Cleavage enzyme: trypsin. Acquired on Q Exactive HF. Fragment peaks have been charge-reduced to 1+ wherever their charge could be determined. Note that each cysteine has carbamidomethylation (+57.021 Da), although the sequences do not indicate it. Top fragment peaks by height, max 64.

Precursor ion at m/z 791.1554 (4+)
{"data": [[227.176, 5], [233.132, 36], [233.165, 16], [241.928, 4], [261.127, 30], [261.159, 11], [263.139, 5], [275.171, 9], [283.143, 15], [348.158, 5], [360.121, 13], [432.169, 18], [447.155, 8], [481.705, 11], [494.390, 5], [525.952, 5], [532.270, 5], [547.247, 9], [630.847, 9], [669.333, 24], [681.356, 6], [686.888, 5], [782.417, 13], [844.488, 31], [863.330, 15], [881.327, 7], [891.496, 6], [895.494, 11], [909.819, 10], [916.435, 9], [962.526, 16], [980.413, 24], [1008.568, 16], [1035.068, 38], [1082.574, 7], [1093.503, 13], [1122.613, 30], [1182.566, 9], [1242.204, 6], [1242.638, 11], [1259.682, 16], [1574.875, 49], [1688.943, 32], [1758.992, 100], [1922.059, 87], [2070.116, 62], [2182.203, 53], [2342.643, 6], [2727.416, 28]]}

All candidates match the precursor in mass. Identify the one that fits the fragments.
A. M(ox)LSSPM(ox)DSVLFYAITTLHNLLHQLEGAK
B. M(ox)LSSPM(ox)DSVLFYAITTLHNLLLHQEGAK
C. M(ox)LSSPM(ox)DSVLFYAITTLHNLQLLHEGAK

Choose B, M(ox)LSSPM(ox)DSVLFYAITTLHNLLLHQEGAK. Matched ions (b and y): 20 for A, 22 for B and 19 for C.

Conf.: 99%
Assignments: int(LL) = 227.18, a2 = 233.13, int(LF-CO) = 233.17, b2 = 261.13, int(LF) = 261.16, y3 = 275.17, b3 = 348.16, int(PM(ox)D) = 360.12, int(SPM(ox)D) = 447.16, y5 = 532.27, y6 = 669.33, y12++ = 686.89, y7 = 782.42, y15++ = 844.49, b8-H2O = 863.33, b8 = 881.33, y8 = 895.49, y24+++ = 909.82, b9 = 980.41, y9 = 1008.57, y18++ = 1035.07, b10 = 1093.50, y10 = 1122.61, y11-NH3 = 1242.64, y11 = 1259.68, y14 = 1574.88, y16 = 1758.99, y17 = 1922.06, y19 = 2182.20, y24 = 2727.42